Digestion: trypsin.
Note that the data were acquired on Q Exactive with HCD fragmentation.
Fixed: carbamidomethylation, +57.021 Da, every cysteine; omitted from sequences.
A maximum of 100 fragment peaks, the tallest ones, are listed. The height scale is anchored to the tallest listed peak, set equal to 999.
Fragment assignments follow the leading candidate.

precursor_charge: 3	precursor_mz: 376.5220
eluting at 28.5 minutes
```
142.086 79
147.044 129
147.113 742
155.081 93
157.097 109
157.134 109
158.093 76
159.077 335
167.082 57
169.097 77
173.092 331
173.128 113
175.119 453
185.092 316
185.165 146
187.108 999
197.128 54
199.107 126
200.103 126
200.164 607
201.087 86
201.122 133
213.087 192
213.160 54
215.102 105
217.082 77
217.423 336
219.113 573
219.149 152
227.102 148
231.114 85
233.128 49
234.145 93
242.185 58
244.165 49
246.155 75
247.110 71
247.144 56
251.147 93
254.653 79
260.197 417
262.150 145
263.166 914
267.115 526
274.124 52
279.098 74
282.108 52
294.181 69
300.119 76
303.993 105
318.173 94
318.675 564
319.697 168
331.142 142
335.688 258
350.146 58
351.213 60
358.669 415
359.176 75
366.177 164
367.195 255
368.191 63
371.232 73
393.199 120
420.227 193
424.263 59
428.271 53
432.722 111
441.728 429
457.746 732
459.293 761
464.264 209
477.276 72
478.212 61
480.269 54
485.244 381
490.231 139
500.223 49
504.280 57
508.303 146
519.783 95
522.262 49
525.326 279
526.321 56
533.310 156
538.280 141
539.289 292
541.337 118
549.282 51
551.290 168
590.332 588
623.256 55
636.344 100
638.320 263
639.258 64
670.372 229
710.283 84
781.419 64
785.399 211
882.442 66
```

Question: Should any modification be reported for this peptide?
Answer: Nope.

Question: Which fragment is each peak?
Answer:
147.113 y1 +K
260.197 y2 +I
420.227 y3 +C
533.310 y4 +I
670.372 y5 +H
335.688 y5++
785.399 y6 +D
393.199 y6++
882.442 y7 +P
441.728 y7++
485.244 y8++ +S
159.077 b2 +SA
242.185 y2-H2O
432.722 y7-H2O++

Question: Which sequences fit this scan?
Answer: SASPDHICIK (0.99)

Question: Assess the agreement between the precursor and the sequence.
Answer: The computed m/z is 376.5220; the error is therefore +0.1 ppm.